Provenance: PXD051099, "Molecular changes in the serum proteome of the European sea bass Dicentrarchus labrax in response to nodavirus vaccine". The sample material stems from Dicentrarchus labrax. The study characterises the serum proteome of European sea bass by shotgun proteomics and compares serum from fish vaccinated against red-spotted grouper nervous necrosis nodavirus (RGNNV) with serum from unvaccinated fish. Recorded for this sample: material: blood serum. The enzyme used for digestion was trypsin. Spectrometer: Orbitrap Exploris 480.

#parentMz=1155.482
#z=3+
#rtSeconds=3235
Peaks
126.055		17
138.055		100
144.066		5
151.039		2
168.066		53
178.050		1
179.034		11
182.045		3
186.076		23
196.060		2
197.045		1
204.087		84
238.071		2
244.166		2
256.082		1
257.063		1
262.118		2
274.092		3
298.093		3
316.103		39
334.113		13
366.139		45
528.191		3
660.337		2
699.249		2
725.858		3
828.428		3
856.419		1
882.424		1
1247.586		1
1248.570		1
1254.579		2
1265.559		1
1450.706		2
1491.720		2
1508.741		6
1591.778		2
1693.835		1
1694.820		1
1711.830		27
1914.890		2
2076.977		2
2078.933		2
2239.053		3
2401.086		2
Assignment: no peptide assigned
Measured neutral mass: 3463.424 Da